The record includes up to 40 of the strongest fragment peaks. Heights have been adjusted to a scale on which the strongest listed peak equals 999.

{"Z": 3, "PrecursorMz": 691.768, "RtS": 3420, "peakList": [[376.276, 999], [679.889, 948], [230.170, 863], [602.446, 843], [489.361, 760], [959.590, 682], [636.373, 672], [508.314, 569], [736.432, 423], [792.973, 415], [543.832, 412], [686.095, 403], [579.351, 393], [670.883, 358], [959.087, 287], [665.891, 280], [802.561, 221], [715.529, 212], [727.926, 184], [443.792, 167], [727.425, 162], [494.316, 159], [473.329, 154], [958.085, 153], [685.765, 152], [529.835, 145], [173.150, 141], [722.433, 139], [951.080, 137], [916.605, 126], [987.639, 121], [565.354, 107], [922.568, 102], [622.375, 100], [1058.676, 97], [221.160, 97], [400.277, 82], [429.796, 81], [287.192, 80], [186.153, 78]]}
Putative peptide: [TMT6plex]-GIK[TMT6plex]EEAANSILIK[TMT6plex] (99%)
Modifications: a TMT 6/10/11-plex tag on the N-terminus, a TMT 6/10/11-plex tag on K3 and a TMT 6/10/11-plex tag on K13
Chemical formula: C85[13C]12H168N19[15N]3O26
Theoretical neutral mass: 2072.2814 Da
Cleavages seen: 11 of 12
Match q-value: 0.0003
Neutral mass: 2072.282 Da
Fragment annotation:
ion	m/z
whole tag	230.170
b1	287.192
y1	376.276
b2	400.277
b4^2	443.792
y2	489.361
b5^2	508.314
b6^2	543.832
b7^2	579.351
y3	602.446
b8^2	636.373
b9-H2O^2	670.883
b9^2	679.889
precursor-H2O^3	685.765
precursor-NH3^3	686.095
y4	715.529
b10-H2O^2	727.425
b10-H2O^2 isotope	727.926
b10^2	736.432
b11^2	792.973
y5	802.561
y6	916.605
y7	987.639
y8	1058.676

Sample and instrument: Peptides were produced with trypsin as the protease. The measurements used Q Exactive as the mass spectrometer and HCD for fragmentation.